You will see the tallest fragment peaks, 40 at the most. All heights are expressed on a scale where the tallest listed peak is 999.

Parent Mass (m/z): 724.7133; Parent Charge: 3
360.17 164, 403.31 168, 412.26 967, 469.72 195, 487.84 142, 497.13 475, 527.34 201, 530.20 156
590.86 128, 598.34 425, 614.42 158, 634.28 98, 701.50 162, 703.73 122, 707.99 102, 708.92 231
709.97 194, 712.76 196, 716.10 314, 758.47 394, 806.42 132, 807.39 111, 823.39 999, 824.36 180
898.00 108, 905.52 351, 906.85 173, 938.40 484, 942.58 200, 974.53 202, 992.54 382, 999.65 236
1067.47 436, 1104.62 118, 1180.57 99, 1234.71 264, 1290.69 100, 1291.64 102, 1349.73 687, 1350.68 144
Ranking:
#1 (+229.16)-ALLSSGFSLEDPQTHANR, 0.99
Chemical formula: C91[13C]4H151N26[15N]O31
Calculated mass: 2171.1174 Da
Bonds covered: 14 of 17
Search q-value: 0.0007
Protein match: Heat shock protein HSP 90-alpha (HSP90AA1, P07900)
Protein positions: 670-687
Observed mass: 2171.118 Da
Specificity: one end was not made by the enzyme
Assigned peaks: 360.17 (y3), 497.13 (y4), 598.34 (y5), 823.39 (y7), 412.26 (y7(2+)), 938.40 (y8), 469.72 (y8(2+)), 1067.47 (y9), 1180.57 (y10), 590.86 (y10(2+)), 634.28 (y11(2+)), 707.99 (y12(2+)), 527.34 (b3), 614.42 (b4), 701.50 (b5), 758.47 (b6), 905.52 (b7), 992.54 (b8), 1234.71 (b10), 1349.73 (b11), 906.85 (b15(2+)), 942.58 (b16(2+)), 999.65 (b17(2+)), 806.42 (y7-NH3), 974.53 (b8-H2O), 898.00 (b15-H2O(2+)), 824.36 (y7 13C), 1350.68 (b11 13C)

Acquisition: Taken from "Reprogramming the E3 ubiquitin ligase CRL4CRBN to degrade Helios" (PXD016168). This sample is of Homo sapiens origin. The sample: run type: fraction series; strain: Jurkat; material: cells; health: T-cell acute lymphoblastic leukemia cell line; time: 4 hours; tmt channels: vehicle (DMSO) x3, ALV1 1 µM, ALV2 1 µM; fraction: 5. Digestion: trypsin. Run on Orbitrap Fusion Lumos, fragmented with CID. Fragments were measured at unit resolution, so match them within 0.5 m/z.